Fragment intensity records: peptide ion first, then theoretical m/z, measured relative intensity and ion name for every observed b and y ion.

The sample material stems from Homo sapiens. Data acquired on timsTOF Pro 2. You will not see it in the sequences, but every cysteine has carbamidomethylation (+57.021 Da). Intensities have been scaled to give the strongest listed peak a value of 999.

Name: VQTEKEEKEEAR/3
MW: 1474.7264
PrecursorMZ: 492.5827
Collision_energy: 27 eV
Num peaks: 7
504.241 844 y_4
509.762 830 y_8 2+
624.807 936 y_10 2+
632.336 964 y_5
688.836 999 y_11 2+
761.379 70 y_6
844.405 908 b_7

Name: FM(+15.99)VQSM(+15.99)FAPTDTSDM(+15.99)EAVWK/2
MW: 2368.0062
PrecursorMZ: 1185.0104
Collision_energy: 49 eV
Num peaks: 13
333.192 322 y_2
394.180 432 b_3
503.298 999 y_4
522.238 317 b_4
609.270 672 b_5
894.403 677 y_7
903.374 370 b_7
974.411 697 b_8
981.435 423 y_8
1071.464 720 b_9
1082.482 307 y_9
1395.610 428 y_12
1475.618 500 b_13

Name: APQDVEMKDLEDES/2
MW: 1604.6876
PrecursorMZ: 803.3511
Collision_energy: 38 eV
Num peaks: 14
412.183 407 b_4
511.251 999 b_5
592.246 296 y_5
640.294 259 b_6
771.334 462 b_7
835.368 385 y_7
899.429 259 b_8
966.408 326 y_8
1014.456 292 b_9
1095.451 455 y_9
1127.540 266 b_10
1194.519 274 y_10
1256.583 322 b_11
1371.610 196 b_12

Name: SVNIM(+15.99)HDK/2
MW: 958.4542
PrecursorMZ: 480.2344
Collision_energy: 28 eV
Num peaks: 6
301.151 999 b_3
414.235 982 b_4
546.234 529 y_4
659.318 700 y_5
773.361 862 y_6
813.356 922 b_7

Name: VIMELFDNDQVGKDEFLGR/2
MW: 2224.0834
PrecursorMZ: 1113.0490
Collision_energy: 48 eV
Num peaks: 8
473.243 193 b_4
586.327 999 b_5
621.336 999 y_5
848.422 641 b_7
864.457 441 y_7
921.479 723 y_8
1148.606 586 y_10
1639.771 158 y_14

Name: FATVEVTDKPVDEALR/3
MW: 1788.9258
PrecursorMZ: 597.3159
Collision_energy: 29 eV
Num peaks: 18
320.160 396 b_3
488.283 589 y_4
521.780 999 y_9 2+
544.785 862 b_10 2+
548.271 533 b_5
572.304 571 y_10 2+
603.310 781 y_5
621.838 571 y_11 2+
686.359 687 y_12 2+
702.378 245 y_6
735.894 747 y_13 2+
748.388 273 b_7
786.417 760 y_14 2+
799.431 641 y_7
821.936 315 y_15 2+
927.526 231 y_8
1042.553 340 y_9
1143.600 91 y_10

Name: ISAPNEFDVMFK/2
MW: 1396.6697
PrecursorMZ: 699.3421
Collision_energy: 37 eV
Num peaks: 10
294.181 475 y_2
425.222 389 y_3
524.290 761 y_4
639.317 486 y_5
786.385 400 y_6
915.428 437 y_7
1029.471 448 y_8
1126.524 999 y_9
1197.561 875 y_10
1284.593 902 y_11

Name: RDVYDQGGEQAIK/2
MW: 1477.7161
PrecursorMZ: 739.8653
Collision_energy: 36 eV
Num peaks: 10
260.197 338 y_2
272.135 955 b_2
534.267 823 b_4
649.294 903 b_5
830.437 250 y_8
891.396 999 b_8
1020.438 624 b_9
1148.497 573 b_10
1219.534 566 b_11
1332.618 507 b_12

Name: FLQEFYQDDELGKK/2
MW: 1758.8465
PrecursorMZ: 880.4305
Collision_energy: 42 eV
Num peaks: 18
261.160 999 b_2
275.208 962 y_2
332.229 881 y_3
389.218 832 b_3
445.313 459 y_4
518.261 614 b_4
574.356 757 y_5
665.329 844 b_5
689.383 484 y_6
804.410 751 y_7
828.393 782 b_6
932.468 422 y_8
956.451 472 b_7
1095.532 205 y_9
1186.505 453 b_9
1242.600 844 y_10
1315.548 124 b_10
1371.643 465 y_11

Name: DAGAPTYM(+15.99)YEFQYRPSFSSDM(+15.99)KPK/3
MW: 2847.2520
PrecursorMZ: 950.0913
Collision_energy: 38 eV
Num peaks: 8
244.093 478 b_3
315.130 999 b_4
513.230 382 b_6
867.419 585 y_14 2+
931.941 128 y_15 2+
1086.990 118 y_17 2+
1267.572 746 y_20 2+
1303.054 332 b_22 2+